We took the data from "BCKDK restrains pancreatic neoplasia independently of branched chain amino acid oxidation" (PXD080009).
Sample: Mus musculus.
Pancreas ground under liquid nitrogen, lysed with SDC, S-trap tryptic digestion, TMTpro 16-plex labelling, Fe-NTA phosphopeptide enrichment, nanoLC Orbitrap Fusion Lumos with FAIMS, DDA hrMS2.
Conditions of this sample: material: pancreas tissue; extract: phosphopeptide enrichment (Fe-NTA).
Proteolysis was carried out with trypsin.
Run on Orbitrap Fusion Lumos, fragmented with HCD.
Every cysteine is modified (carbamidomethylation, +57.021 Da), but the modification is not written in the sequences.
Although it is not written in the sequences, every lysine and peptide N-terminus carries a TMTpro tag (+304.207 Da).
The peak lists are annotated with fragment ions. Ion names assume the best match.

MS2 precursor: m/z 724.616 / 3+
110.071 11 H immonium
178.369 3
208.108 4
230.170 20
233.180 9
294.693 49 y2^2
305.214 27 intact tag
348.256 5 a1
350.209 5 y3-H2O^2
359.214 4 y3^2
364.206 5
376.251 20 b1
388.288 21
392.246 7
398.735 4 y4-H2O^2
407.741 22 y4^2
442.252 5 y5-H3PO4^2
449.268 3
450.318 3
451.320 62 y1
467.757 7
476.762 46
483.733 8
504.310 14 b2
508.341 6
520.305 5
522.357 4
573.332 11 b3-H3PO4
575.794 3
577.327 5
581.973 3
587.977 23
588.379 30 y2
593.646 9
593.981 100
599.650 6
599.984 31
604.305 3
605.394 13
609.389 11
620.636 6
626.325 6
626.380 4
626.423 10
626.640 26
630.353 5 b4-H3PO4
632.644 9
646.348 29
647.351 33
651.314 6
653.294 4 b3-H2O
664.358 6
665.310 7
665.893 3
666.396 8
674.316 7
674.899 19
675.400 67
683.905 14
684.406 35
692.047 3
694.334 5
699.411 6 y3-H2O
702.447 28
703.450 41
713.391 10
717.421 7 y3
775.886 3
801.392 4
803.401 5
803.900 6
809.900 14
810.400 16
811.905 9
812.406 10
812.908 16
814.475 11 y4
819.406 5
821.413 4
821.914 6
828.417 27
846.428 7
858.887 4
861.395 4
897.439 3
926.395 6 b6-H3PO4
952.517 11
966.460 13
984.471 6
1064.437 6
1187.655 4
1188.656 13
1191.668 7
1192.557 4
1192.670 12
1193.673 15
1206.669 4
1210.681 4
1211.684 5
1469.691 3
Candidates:
  AQS(+79.97)GT(+79.97)DS(+79.97)S(+79.97)PEHK | confident, 98%
Formula: C65[13C]14H132N18[15N]4O40P4
Theoretical neutral mass: 2170.8273 Da
Explained intensity: 24%
Bonds covered: 6 of 11
From protein: Serine/arginine repetitive matrix protein 2 (Srrm2, Q8BTI8)
Residues: 1570-1581
Protein's organism: Mus musculus
Neutral mass: 2170.826 Da
Order not fixed by the main ion series: S3-S8